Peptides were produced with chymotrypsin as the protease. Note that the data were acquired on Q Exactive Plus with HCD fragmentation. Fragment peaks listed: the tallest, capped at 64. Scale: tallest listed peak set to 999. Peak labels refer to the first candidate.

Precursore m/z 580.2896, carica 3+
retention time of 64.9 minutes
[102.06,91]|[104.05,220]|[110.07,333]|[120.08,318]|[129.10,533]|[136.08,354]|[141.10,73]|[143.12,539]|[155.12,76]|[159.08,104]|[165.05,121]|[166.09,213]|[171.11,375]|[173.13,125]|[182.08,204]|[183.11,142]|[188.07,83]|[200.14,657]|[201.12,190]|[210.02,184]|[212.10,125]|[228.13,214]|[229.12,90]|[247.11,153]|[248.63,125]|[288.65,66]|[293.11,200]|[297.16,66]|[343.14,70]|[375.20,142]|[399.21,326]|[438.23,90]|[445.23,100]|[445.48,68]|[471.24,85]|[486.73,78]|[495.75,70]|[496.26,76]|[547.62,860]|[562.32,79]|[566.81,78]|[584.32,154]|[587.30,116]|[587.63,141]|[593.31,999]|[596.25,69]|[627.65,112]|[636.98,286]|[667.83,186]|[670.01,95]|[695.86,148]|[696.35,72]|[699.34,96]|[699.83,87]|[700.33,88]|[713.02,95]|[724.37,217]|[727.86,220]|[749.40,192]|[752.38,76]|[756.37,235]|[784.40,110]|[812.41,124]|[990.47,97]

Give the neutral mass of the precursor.
1737.847 Da, where the mass equals 3 times (m/z − 1.00728).

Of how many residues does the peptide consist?
15 residues in total.

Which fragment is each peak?
104.05 immonium M; 120.08 immonium F; 166.09 y1; 248.63 b4^2; 288.65 b5-NH3^2; 297.16 b5^2; 343.14 int PNM; 375.20 y6^2; 399.21 b3; 438.23 b8^2; 471.24 int PNMK; 486.73 b9-H2O^2; 496.26 b4; 584.32 int PNMKL; 727.86 y13^2; 749.40 y6; 990.47 b9

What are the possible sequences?
QRNPPPNADPNMKLF [0.90]

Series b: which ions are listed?
b3, b4, b5, b8 and b9.

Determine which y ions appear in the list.
y1, y6 and y13.

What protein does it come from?
Far upstream element-binding protein 1 (FUBP1, Q96AE4), residues 413 to 427.

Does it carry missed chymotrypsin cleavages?
Uncut after L14; total 1.